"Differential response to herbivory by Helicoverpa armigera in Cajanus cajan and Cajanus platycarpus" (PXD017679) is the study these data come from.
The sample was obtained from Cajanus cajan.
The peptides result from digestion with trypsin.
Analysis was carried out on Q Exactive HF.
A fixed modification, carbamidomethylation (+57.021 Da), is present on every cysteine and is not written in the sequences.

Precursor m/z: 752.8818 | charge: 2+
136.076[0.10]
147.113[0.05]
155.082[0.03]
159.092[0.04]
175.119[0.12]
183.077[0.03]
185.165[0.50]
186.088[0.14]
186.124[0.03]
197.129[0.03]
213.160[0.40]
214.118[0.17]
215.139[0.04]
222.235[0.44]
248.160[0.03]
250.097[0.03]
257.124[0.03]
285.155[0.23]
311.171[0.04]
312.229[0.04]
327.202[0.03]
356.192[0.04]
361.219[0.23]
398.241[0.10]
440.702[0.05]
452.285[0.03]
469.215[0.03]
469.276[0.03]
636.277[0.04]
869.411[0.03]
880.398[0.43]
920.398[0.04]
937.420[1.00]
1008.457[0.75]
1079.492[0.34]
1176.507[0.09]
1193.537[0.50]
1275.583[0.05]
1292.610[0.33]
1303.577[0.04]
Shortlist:
1. VIVNAAGPFCDSVR [near certain, 99%]
PTMs: only the fixed ones
Monoisotopic mass: 1503.7504 Da
Precursor error: -0.9 ppm
Protein: Glycerol-3-phosphate dehydrogenase (KK1_029330, A0A151S2C5)
Position in protein: 289-302
Observed mass: 1503.749 Da
Order not shown by the fragments: V1-I2, P8-F9, C10-D11, S12-V13
Identified fragments: 175.119 (y1), 361.219 (y3), 636.277 (y5), 880.398 (y7), 440.702 (y7^2), 937.420 (y8), 469.215 (y8^2), 1008.457 (y9), 1079.492 (y10), 1193.537 (y11), 1292.610 (y12), 213.160 (b2), 312.229 (b3), 920.398 (y8-17), 1176.507 (y11-17), 1275.583 (y12-17), 185.165 (a2), 155.082 (int GP), 186.088 (int NA), 186.124 (int VN-28), 214.118 (int VN), 257.124 (int NAA), 285.155 (int VNA), 327.202 (int IVN), 356.192 (int VNAA), 398.241 (int IVNA)